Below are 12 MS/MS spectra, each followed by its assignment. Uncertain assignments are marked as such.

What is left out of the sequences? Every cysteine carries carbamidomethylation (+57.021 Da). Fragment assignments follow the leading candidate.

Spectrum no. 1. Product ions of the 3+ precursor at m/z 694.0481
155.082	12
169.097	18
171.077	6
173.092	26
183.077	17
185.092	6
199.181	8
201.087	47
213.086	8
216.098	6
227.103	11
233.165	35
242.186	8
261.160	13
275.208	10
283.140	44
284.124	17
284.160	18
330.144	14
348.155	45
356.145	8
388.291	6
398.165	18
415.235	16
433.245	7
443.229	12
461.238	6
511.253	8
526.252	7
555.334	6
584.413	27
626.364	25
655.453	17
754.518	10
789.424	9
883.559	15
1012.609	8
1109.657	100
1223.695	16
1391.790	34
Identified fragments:
ion	m/z
y2	275.21
y3	388.29
y5	584.41
y6	655.45
y7	754.52
y8	883.56
y9	1012.61
y10	1109.66
y10^2	555.33
y11	1223.70
y13	1391.79
b2	201.09
b3	348.16
b4	461.24
b2-18	183.08
b3-18	330.14
b4-18	443.23
a2	173.09
a4	433.25
internal PA	169.10
internal DP-28	185.09
internal DP	213.09
internal PE	227.10
internal FI-28	233.17
internal LK	242.19
internal FI	261.16
internal PAN	283.14
internal DPA	284.12
internal PEE	356.15
internal DPAN	398.17
internal PEEVA	526.25
Leading candidate: EAFIIDPANPEEVAPVLKK - 0.99
Mods: none
Monoisotopic mass: 2079.1252 Da

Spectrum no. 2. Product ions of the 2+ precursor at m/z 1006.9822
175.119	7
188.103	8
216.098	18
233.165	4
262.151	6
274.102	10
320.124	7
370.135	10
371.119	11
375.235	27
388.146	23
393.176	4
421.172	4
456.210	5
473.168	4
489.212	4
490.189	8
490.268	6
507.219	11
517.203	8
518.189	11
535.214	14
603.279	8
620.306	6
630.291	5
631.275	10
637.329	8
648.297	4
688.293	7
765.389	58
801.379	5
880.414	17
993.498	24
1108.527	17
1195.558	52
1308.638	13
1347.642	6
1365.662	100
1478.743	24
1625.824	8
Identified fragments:
ion	m/z
y1	175.12
y2	262.15
y3	375.24
y5	637.33
y7	765.39
y8	880.41
y9	993.50
y10	1108.53
y11	1195.56
y12	1308.64
y13	1365.66
y14	1478.74
y15	1625.82
b2	216.10
b4	388.15
b5	535.21
b6	648.30
y5-17	620.31
y13-18	1347.64
b4-18	370.14
b4-17	371.12
b5-18	517.20
b5-17	518.19
b6-18	630.29
b6-17	631.28
b7-17	688.29
b8-17	801.38
a2	188.10
a5	507.22
internal TGD	274.10
internal GDF	320.12
internal TGDF	421.17
Leading candidate: NTGDFIGLSDIDGAFDLSR - 0.99
Mods: none
Monoisotopic mass: 2011.9487 Da

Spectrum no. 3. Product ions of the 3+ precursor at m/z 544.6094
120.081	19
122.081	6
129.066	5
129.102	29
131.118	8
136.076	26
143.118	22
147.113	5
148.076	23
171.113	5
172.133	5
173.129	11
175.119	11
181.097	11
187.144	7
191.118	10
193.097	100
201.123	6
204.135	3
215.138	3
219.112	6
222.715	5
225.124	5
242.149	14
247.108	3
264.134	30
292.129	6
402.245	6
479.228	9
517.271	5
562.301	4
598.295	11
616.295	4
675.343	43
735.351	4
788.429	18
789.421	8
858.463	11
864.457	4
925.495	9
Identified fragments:
ion	m/z
y5	598.30
y6	735.35
b2	242.15
b2-17	225.12
Leading candidate: IQIGIGAEDHPRPDN - 0.60 or anything else - 0.40

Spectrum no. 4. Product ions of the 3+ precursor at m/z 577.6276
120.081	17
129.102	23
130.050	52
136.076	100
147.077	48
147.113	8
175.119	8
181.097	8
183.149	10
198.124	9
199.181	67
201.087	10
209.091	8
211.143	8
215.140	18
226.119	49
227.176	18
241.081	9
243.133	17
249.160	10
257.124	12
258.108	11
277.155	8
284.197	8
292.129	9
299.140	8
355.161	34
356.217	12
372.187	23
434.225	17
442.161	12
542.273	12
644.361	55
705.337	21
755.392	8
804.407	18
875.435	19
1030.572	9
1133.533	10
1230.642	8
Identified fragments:
ion	m/z
y1	147.08
y3	372.19
b2	227.18
b3	284.20
b9	1030.57
b11	1230.64
y1-17	130.05
y2-18	257.12
y2-17	258.11
y3-17	355.16
a2	199.18
internal PQ-28	198.12
internal AE	201.09
internal PQ	226.12
internal YL-28	249.16
internal YL	277.16
internal GAY	292.13
imm Y	136.08
Leading candidate: LLGAYLHYVAEEPQQ - 0.90
Mods: none
Monoisotopic mass: 1729.8675 Da

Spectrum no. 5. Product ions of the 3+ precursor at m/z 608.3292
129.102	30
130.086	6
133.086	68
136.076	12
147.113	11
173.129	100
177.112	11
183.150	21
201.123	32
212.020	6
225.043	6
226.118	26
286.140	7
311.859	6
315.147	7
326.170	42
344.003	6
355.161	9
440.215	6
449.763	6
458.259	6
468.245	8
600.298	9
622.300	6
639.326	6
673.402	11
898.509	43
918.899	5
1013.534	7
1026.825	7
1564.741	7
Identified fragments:
ion	m/z
y1	147.11
y5	673.40
y7	898.51
y7^2	449.76
y8	1013.53
b2	201.12
b6	600.30
y1-18	129.10
y1-17	130.09
b4-18	355.16
b5-18	468.25
a2	173.13
internal PQ	226.12
internal IDG	286.14
internal QW	315.15
internal PLD	326.17
internal NPLD	440.22
internal PQWQV	639.33
Leading candidate: SIDGLNPLDPQWQVIK - 0.90
Mods: none
Monoisotopic mass: 1821.9625 Da

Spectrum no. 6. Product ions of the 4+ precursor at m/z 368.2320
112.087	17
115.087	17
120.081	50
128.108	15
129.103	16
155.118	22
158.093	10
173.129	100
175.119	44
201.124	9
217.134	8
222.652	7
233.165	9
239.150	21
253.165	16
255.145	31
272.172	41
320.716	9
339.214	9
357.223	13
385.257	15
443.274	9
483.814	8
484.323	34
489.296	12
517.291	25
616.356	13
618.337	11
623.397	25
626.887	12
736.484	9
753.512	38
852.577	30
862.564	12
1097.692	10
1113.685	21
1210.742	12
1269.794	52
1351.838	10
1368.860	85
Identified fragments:
ion	m/z
y1	175.12
y2	272.17
y3	385.26
y4	484.32
y5^2	320.72
y6	753.51
y7	852.58
y8^2	483.81
y9	1113.69
y10	1269.79
y11	1368.86
b2	201.12
b3	357.22
b5	618.34
y1-17	158.09
y2-17	255.15
y5-17	623.40
y6-17	736.48
y10-17^2	626.89
y11-17	1351.84
b3-18	339.21
a2	173.13
internal VRFN	517.29
imm R-17	112.09
imm F	120.08
Leading candidate: TVRFNVLRVLPR - 0.99
Mods: none
Monoisotopic mass: 1468.8991 Da

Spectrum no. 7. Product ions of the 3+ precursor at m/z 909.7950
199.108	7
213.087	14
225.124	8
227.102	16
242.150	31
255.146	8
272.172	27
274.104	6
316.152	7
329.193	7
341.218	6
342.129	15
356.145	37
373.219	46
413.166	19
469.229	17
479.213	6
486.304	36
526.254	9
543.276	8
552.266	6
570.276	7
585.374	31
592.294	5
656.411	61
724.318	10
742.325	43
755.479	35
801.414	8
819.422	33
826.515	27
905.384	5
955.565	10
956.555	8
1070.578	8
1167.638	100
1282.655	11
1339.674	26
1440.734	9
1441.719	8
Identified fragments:
ion	m/z
y2	272.17
y3	373.22
y4	486.30
y5	585.37
y6	656.41
y7	755.48
y8	826.52
y9	955.57
y10	1070.58
y11	1167.64
y12	1282.66
y13	1339.67
y14	1440.73
b2	242.15
b3	341.22
b5	543.28
b7	819.42
y2-17	255.15
b2-17	225.12
b5-17	526.25
b7-18	801.41
internal TP	199.11
internal DP	213.09
internal PE	227.10
internal TGD	274.10
internal SDL	316.15
internal PDE	342.13
internal PEE	356.15
internal PDEA	413.17
internal PEEL	469.23
internal SDLY	479.21
internal PEELT	570.28
Leading candidate: LQVSDLYPEELTGDPDEAVAVLTPR - 0.99
Mods: none
Monoisotopic mass: 2726.3651 Da

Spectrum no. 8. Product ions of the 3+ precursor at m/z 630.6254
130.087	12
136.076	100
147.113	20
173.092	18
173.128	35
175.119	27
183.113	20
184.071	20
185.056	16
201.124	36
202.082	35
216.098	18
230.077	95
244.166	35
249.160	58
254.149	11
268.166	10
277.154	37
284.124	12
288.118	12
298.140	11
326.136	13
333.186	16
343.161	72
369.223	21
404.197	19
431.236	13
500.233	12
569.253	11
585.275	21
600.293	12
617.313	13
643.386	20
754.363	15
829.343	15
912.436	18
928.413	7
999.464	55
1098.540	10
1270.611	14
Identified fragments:
ion	m/z
y1	175.12
y3	333.19
y5	585.28
y7	829.34
y8	928.41
b2	201.12
y4-17^2	216.10
b2-18	183.11
b3-18	254.15
a2	173.13
a3	244.17
internal TAD	288.12
internal NVE	343.16
Leading candidate: VTADLSFNNVEDHDTGR - 0.90
Mods: none
Monoisotopic mass: 1888.8551 Da

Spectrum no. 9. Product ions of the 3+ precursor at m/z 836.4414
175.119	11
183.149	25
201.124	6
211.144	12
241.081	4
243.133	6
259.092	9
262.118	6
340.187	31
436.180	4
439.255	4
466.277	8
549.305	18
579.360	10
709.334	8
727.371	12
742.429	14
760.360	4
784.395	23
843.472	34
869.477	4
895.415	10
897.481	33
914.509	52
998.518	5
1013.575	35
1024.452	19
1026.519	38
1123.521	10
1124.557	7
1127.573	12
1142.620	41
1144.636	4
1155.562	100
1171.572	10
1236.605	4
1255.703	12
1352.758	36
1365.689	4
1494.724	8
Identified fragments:
ion	m/z
y1	175.12
y3	466.28
y4	579.36
y5	742.43
y6	843.47
y7	914.51
y8	1013.58
y9	1142.62
y10	1255.70
y11	1352.76
b6	727.37
b7	784.40
b8	897.48
b9	1026.52
b10	1155.56
b12	1365.69
a8	869.48
a10	1127.57
internal PI-28	183.15
internal SI	201.12
internal PI	211.14
internal EE-18	241.08
internal LE	243.13
internal EE	259.09
internal EPI	340.19
internal PIEV	439.26
Leading candidate: [Acetyl]-ASIREQGLEEPIEVATYLYKR - 0.99
Mods: acetylation on the N-terminus
Monoisotopic mass: 2506.3068 Da

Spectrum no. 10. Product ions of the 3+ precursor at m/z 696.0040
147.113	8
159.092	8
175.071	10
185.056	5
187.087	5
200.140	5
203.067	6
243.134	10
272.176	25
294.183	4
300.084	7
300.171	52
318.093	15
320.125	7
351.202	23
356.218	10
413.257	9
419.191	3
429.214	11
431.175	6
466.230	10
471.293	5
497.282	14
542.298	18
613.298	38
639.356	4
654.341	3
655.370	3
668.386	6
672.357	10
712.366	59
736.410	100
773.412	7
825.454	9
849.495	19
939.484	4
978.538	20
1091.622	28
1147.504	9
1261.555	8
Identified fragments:
ion	m/z
y1	147.11
y2	294.18
y3	351.20
y4	466.23
y5	613.30
y6	712.37
y7	825.45
b2	203.07
b3	318.09
b4	431.18
b6	672.36
b11	1147.50
b12	1261.56
b2-18	185.06
b3-18	300.08
b6-18	654.34
a2	175.07
internal FDG	320.13
internal VFDG	419.19
Leading candidate: DSDLKITSDGDNIVFDGFK - 0.99
Mods: none
Monoisotopic mass: 2084.9902 Da

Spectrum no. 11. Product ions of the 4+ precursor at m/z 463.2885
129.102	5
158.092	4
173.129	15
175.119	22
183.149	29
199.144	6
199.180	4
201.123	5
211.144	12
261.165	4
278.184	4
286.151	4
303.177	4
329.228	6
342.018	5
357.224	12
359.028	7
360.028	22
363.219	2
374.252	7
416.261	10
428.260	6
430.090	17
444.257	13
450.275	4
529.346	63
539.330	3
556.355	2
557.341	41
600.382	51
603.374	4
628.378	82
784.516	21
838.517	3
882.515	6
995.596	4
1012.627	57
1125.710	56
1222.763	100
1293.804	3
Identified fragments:
ion	m/z
y1	175.12
y2	303.18
y3	416.26
y4	529.35
y6	784.52
y7^2	450.28
y8	1012.63
y9	1125.71
y10	1222.76
y11	1293.80
b2	201.12
b3	357.22
b4	444.26
b5	557.34
b6	628.38
b7^2	363.22
b8	838.52
y1-17	158.09
y2-17	286.15
y7-17	882.52
y8-17	995.60
y10-17^2	603.37
b5-18	539.33
a2	173.13
a3	329.23
a6	600.38
internal PL-28	183.15
internal PL	211.14
internal RSLA	428.26
Leading candidate: SIRSLAPLLDRVLIQR - 0.99
Mods: none
Monoisotopic mass: 1849.1262 Da

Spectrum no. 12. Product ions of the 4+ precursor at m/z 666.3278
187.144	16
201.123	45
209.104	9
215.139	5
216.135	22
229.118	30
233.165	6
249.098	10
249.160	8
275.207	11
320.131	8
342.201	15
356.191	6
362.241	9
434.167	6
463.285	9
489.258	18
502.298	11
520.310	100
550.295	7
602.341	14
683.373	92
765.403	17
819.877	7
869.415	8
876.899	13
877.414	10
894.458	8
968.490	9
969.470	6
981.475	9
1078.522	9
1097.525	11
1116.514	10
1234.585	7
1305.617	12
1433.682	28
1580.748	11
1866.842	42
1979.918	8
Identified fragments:
ion	m/z
y2	275.21
y3	362.24
y4	463.29
y5	520.31
y6	683.37
b2	229.12
b3	342.20
b5	550.30
b8	869.42
b9	968.49
b10	1097.53
b11	1234.59
b12	1305.62
b13	1433.68
b14	1580.75
b16^2	876.90
b17	1866.84
b18	1979.92
y5-18	502.30
y20-18^2	1116.51
a2	201.12
internal AH	209.10
internal SK	216.14
internal FGDN	434.17
Leading candidate: DLIAHDGFVEHAQFGDNLYGTSKK - 0.99
Mods: none
Monoisotopic mass: 2661.2823 Da

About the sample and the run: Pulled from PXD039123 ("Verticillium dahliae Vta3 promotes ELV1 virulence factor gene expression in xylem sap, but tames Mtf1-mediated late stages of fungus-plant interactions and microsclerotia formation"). Sampled organism(s): Verticillium dahliae JR2. The study examines how the transcription factor Vta3 of the tomato wilt fungus Verticillium dahliae controls virulence genes and the regulator Mtf1. For proteomics, GFP-Trap pull-downs from the wild type, a free-GFP strain and a Vta3-GFP strain tested whether Mtf1 co-purifies with Vta3. The protein sample was treated with trypsin for digestion. Which instrument? Q Exactive HF. Fragment m/z values are singly charged equivalents where a charge could be assigned, and as recorded otherwise.